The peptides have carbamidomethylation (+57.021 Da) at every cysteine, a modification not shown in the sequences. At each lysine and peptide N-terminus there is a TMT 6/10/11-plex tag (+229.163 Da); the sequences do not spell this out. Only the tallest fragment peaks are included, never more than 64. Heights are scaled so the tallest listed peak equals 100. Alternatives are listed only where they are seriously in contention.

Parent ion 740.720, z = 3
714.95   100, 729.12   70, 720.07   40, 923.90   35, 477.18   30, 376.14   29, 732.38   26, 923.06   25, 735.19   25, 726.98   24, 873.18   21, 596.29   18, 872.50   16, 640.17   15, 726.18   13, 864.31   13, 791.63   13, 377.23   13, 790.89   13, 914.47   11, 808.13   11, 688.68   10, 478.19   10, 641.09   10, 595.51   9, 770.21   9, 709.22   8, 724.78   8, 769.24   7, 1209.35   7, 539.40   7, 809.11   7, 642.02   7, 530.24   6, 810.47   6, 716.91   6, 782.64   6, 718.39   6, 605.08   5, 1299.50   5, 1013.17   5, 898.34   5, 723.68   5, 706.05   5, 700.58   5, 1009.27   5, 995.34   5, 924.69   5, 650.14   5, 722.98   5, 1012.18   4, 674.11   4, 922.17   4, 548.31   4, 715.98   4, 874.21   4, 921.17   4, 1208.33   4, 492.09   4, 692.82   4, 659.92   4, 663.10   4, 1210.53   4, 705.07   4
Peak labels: y2 = 477.18, y1 = 376.14, b14^2 = 923.06, b13^2 = 872.50, y3 = 640.17, b11^2 = 726.18, b12^2 = 790.89, b5 = 808.13, y4 = 769.24, b5+i = 809.11, y9 = 1299.50, y5 = 898.34, y6-NH3 = 995.34, y9^2 = 650.14, b8^2 = 548.31
Leading candidate: FTNSELSSLNEEYTK
ID confidence: 99%
Mods: only the fixed ones
Theoretical neutral mass: 2219.1363 Da
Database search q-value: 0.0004
Organism: Mus musculus
Measured neutral mass: 2219.138 Da

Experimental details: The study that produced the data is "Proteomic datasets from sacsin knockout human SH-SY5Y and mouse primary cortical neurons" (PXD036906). Sample origin: Mus musculus. Enzymatic digestion was performed using trypsin. Fragmentation by CID. Fragment masses are of low resolution, good to about 0.5 m/z.